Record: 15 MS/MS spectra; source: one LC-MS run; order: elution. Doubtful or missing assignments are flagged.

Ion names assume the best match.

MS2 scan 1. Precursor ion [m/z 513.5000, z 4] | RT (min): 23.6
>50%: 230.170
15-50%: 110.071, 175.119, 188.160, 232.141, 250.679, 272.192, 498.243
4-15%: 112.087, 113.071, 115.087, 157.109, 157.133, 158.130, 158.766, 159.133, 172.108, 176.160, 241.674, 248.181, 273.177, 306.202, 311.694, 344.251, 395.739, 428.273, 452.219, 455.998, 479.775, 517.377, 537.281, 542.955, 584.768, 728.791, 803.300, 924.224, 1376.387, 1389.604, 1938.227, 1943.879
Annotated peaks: no assignments
Leading candidate: no peptide assigned
Observed mass: 2049.971 Da

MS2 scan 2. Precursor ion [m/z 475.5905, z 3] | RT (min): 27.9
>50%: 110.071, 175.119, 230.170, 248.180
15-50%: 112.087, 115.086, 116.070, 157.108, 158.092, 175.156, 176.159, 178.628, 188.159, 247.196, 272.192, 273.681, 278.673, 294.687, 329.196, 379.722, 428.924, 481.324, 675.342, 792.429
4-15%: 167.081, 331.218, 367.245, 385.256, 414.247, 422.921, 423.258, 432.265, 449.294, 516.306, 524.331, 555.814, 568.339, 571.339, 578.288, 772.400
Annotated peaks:
- y1 +R, 175.12
- b1 +[+229.1629]-T, 331.22
- b2 +T, 432.27
- b3^2+ +R, 294.69
- y1-H2O, 157.11
- y1-NH3, 158.09
- y4-NH3, 524.33
- b3-NH3, 571.34
- b4-H3PO4^2+, 329.20
- Imm-R-NH3, 112.09
- whole tag, 230.17
Leading candidate: [+229.1629]-TTRS[+79.9663]EPIRR, 0.75
Observed mass: 1423.750 Da

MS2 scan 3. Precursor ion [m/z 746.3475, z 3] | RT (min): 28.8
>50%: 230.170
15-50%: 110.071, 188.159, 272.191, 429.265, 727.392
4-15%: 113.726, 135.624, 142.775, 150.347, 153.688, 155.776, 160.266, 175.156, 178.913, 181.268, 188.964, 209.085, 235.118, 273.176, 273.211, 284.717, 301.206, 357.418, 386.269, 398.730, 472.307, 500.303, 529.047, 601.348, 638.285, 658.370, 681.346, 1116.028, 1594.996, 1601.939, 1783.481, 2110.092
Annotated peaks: no assignments
Leading candidate: no reliable match
Observed mass: 2236.021 Da

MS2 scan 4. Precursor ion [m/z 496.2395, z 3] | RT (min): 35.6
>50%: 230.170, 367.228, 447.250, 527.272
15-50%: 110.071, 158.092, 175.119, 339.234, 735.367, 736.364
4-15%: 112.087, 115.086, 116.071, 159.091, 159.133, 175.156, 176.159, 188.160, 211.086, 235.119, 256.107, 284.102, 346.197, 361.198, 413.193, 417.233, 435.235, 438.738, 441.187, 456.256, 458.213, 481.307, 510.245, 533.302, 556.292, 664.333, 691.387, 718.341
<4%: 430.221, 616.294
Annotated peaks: no assignments
Leading candidate: no confident match
Observed mass: 1485.697 Da

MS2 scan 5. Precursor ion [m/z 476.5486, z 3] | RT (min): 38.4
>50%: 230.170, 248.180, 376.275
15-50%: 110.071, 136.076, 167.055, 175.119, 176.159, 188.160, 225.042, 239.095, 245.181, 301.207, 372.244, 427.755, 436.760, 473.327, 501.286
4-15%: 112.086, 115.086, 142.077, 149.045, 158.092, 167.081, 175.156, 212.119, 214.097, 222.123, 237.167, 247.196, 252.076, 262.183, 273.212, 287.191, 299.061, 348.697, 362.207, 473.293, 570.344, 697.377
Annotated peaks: no assignments
Leading candidate: not identified
Observed mass: 1426.624 Da

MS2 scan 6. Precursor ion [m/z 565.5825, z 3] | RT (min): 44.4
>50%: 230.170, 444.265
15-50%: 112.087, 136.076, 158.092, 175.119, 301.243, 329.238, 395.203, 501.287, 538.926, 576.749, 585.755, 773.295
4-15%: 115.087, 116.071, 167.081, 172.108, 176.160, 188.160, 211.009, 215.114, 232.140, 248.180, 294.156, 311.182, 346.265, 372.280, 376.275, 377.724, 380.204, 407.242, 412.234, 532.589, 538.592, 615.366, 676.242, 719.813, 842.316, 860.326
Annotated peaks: no assignments
Leading candidate: no reliable match
Observed mass: 1693.726 Da

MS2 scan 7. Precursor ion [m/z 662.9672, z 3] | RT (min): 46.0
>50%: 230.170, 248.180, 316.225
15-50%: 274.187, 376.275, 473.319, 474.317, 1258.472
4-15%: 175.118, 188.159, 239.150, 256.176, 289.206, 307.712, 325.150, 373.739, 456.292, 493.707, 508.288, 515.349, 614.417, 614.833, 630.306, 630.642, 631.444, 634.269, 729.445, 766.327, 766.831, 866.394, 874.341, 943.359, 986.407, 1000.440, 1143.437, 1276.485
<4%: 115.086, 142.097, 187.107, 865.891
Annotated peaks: no assignments
Leading candidate: none found
Observed mass: 1985.880 Da

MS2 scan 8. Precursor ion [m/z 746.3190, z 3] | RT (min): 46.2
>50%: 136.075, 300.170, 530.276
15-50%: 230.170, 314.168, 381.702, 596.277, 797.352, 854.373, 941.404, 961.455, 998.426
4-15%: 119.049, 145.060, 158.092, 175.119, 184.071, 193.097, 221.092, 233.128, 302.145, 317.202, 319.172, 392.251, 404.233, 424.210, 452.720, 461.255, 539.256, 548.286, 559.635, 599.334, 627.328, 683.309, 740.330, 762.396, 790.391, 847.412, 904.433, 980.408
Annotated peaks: no assignments
Leading candidate: unidentified
Observed mass: 2235.935 Da

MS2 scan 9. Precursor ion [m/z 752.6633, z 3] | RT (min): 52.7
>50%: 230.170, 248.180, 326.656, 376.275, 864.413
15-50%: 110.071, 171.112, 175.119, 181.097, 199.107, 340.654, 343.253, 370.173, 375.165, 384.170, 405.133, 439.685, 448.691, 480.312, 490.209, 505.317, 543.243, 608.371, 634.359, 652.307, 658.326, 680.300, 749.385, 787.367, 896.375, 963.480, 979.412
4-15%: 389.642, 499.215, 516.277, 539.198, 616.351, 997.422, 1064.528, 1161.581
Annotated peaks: no assignments
Leading candidate: unknown
Observed mass: 2254.968 Da

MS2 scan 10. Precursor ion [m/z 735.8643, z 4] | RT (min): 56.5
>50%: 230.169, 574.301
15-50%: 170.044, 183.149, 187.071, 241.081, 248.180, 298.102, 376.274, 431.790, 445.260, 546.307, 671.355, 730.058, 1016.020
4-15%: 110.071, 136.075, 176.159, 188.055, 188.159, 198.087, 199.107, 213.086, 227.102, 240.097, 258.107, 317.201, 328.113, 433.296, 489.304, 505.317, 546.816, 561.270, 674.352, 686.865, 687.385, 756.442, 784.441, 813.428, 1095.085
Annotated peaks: no assignments
Leading candidate: unassigned
Observed mass: 2939.428 Da

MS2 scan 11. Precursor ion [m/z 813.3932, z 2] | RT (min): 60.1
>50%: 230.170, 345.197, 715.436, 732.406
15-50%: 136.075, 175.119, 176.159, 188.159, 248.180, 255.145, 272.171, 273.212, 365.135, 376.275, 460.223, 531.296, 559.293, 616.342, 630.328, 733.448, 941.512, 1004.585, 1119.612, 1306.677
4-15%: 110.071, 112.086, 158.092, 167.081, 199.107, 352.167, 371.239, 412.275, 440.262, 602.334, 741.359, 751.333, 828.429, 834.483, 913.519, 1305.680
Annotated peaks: no assignments
Leading candidate: none found
Observed mass: 1624.772 Da

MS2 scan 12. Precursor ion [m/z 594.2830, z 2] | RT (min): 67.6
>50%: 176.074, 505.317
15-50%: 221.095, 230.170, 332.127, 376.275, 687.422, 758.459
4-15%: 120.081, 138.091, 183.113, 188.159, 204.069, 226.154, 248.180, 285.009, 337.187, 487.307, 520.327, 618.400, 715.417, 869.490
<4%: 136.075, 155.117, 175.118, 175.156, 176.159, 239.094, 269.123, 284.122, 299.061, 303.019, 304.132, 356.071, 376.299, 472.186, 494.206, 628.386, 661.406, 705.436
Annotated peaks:
- y1 +K[+229.1629], 376.28
- y2 +E, 505.32
- y4 +VT, 705.44
- y2-H2O, 487.31
- y4-H2O, 687.42
- whole tag, 230.17
Leading candidate: [+42.0106]-MT[+79.9663]QVTEK[+229.1629], 0.45 or [+42.0106]-MTQVT[+79.9663]EK[+229.1629], 0.10
Observed mass: 1186.551 Da

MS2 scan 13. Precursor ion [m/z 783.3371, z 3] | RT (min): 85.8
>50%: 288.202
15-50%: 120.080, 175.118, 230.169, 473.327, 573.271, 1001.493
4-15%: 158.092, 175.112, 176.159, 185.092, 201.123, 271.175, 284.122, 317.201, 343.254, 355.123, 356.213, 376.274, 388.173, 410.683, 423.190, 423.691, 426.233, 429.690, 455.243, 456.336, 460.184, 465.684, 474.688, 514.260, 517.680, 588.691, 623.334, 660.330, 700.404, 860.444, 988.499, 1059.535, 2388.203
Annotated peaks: no assignments
Leading candidate: not identified
Observed mass: 2346.989 Da

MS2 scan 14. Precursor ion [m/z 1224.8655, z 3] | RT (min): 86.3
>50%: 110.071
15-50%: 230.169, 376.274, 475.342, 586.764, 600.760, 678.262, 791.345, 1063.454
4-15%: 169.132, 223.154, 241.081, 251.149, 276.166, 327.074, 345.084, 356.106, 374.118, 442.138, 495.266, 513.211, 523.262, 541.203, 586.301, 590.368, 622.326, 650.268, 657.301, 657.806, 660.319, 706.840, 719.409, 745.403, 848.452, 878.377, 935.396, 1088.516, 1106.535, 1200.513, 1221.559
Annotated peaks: no assignments
Leading candidate: no reliable match
Observed mass: 3671.575 Da

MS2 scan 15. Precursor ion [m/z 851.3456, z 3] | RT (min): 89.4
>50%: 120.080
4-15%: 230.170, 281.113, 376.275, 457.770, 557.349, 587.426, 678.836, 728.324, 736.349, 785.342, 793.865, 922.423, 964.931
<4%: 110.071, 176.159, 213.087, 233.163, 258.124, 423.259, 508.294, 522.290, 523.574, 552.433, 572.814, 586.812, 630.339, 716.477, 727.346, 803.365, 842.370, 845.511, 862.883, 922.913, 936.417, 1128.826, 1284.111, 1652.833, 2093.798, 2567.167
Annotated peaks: no assignments
Leading candidate: no confident match
Observed mass: 2551.015 Da

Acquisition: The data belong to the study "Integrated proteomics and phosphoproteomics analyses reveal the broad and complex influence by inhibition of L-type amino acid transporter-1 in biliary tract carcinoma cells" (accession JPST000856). In terms of species, the sample is from Homo sapiens. Sample conditions: strain: KKU-213; material: biliary tract cancer cells; extract: IMAC phosphopeptide enrichment. Protease for the digest: trypsin. Run on Q Exactive.